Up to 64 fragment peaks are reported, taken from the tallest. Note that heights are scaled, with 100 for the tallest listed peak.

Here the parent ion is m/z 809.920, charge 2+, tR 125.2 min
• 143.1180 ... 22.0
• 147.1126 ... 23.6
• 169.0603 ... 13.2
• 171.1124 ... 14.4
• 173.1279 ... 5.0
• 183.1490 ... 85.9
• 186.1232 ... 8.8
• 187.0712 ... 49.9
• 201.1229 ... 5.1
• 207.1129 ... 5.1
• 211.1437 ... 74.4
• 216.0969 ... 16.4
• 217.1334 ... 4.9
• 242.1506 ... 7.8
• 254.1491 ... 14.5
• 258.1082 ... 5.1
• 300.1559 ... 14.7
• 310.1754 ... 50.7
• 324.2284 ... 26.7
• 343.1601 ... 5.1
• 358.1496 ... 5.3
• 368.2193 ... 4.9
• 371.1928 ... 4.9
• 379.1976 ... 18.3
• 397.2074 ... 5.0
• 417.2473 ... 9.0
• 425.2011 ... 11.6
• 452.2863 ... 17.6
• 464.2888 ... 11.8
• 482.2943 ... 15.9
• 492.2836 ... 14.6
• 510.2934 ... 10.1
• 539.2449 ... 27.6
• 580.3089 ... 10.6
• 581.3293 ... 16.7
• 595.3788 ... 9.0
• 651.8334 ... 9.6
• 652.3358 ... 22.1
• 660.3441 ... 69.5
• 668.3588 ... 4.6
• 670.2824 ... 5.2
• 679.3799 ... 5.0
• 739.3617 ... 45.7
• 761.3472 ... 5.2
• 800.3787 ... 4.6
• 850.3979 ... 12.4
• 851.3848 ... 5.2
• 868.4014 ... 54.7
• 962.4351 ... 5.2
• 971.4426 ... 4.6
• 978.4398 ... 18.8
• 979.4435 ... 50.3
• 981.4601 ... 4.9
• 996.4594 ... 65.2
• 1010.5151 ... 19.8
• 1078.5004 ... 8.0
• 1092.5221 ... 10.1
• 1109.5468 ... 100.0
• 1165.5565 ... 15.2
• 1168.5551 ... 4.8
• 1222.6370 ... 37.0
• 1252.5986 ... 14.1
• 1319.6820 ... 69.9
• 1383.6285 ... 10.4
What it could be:
- EGLPLLQESLNDYK (prob. 0.99)
Mods: none
Monoisotopic mass: 1617.8250 Da
Share of listed intensity explained: 83%
Labelled peaks:
| m/z | ion |
|---|---|
| 147.1126 | y1 |
| 310.1754 | y2 |
| 425.2011 | y3 |
| 539.2449 | y4 |
| 652.3358 | y5 |
| 739.3617 | y6 |
| 868.4014 | y7 |
| 996.4594 | y8 |
| 1109.5468 | y9 |
| 1222.6370 | y10 |
| 1319.6820 | y11 |
| 660.3441 | y11 2+ |
| 187.0712 | b2 |
| 300.1559 | b3 |
| 397.2074 | b4 |
| 510.2934 | b5 |
| 850.3979 | y7-H2O |
| 851.3848 | y7-NH3 |
| 979.4435 | y8-NH3 |
| 1092.5221 | y9-NH3 |
| 651.8334 | y11-NH3 2+ |
| 169.0603 | b2-H2O |
| 379.1976 | b4-H2O |
| 492.2836 | b5-H2O |
| 482.2943 | a5 |
| 143.1180 | int. GL-CO |
| 171.1124 | int. GL |
| 173.1279 | int. SL-CO |
| 183.1490 | int. LP-CO |
| 201.1229 | int. SL |
| 211.1437 | int. LP |
| 242.1506 | int. LQ |
| 258.1082 | int. QE |
| 324.2284 | int. LPL |
| 343.1601 | int. LND |
| 371.1928 | int. LQE |
| 452.2863 | int. PLLQ |
| 581.3293 | int. PLLQE |
| 668.3588 | int. PLLQES |

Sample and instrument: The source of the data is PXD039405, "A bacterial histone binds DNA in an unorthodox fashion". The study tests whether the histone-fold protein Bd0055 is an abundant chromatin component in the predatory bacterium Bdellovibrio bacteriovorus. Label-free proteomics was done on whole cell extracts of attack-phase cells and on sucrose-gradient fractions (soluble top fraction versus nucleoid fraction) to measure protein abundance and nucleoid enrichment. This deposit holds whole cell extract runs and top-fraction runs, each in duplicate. Sample details: organism: Bdellovibrio bacteriovorus; material: cells; extract: whole cell extract; method: Q Exactive, HCD, 120 min gradient. Proteins were cut into peptides with trypsin. Fragmentation method: HCD.